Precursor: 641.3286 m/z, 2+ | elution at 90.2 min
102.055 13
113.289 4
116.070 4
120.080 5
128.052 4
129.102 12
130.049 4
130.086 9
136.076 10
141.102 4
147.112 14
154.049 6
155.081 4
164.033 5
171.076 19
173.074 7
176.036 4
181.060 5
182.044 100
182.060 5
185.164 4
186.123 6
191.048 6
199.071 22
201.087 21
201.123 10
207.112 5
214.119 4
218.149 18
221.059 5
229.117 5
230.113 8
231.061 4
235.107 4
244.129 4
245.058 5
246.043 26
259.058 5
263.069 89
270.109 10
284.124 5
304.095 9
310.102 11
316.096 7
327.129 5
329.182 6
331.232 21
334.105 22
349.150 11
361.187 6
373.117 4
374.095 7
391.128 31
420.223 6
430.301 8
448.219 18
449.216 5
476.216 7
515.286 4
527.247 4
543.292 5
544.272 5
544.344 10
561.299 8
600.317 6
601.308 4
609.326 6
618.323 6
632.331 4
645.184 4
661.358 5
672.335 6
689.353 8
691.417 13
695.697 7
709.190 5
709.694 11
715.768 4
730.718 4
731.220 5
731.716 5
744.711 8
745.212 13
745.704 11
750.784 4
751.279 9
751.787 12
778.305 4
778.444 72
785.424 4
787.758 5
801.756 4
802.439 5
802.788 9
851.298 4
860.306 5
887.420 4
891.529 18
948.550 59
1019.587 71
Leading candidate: DM[Oxidation]AGISFNVLAK [very strong, 99%]
Chemical formula: C56H92N14O18S
Precursor error: -0.6 ppm
Matched intensity: 53%
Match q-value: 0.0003
Residues the ladder does not order: D1-M2
Fragment matches: 120.08 [immonium F]; 129.10 [y1-H2O]; 130.09 [y1-NH3]; 147.11 [y1]; 186.12 [internal NV-CO]; 199.07 [b2-CH4SO]; 201.12 [y2-NH3]; 207.11 [internal SF-CO]; 214.12 [internal NV]; 218.15 [y2]; 235.11 [internal SF]; 245.06 [b2-H2O]; 263.07 [b2]; 270.11 [b3-CH4SO]; 316.10 [b3-H2O]; 327.13 [b4-CH4SO]; 329.18 [internal AGIS]; 331.23 [y3]; 334.11 [b3]; 349.15 [internal SFN]; 361.19 [internal FNV]; 373.12 [b4-H2O]; 391.13 [b4]; 430.30 [y4]; 448.22 [internal SFNV]; 527.25 [b6-CH4SO]; 544.34 [y5]; 609.33 [p-CH4SO 2+]; 691.42 [y6]; 778.44 [y7]; 887.42 [b9-CH4SO]; 891.53 [y8]; 948.55 [y9]; 1019.59 [y10]

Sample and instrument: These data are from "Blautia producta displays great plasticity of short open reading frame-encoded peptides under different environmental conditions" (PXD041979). This one is from Blautia producta ATCC 27340 = DSM 2950. Sample conditions: strain: DSM 2950; genome: CP039126; material: cells; time: exponential phase; medium: YCFA; extract: low-molecular-weight fraction, basic depletion (ACN/TEAB). The digesting enzyme was trypsin. These are HCD spectra.